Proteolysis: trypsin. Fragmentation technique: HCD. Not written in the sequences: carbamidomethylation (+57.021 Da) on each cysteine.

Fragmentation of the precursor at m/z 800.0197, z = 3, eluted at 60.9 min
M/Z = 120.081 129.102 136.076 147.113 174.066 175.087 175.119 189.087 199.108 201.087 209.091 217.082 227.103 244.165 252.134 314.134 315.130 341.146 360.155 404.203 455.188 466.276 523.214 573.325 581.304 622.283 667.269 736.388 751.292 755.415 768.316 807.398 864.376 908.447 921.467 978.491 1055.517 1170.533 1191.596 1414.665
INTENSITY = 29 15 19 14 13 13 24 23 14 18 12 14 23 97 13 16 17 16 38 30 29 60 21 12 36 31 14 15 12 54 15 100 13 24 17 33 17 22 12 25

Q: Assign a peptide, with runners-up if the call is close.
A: DTPENNPDTPFDFTPEN(deam)YKR [0.99]

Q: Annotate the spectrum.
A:
| m/z | ion |
|---|---|
| 175.119 | y1 |
| 466.276 | y3 |
| 581.304 | y4 |
| 807.398 | y6 |
| 404.203 | y6^2 |
| 908.447 | y7 |
| 1055.517 | y8 |
| 1170.533 | y9 |
| 1414.665 | y11 |
| 217.082 | b2 |
| 314.134 | b3 |
| 768.316 | b7 |
| 751.292 | b7-17 |
| 189.087 | a2 |
| 199.108 | internal-TP |
| 209.091 | internal-PE-18 |
| 227.103 | internal-PE |
| 341.146 | internal-PEN |
| 360.155 | internal-PFD |
| 455.188 | internal-PENN |
| 667.269 | internal-PENNPD |
| 120.081 | immonium F |
| 136.076 | immonium Y |

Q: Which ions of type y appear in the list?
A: y1, y3, y4, y6, y7, y8, y9 and y11.

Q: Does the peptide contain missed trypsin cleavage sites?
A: The missed-cleavage count is 1, with no cut after K19.

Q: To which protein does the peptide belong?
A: NADH dehydrogenase [ubiquinone] flavoprotein 2, mitochondrial (NDUFV2, P19404), residues 43 to 62.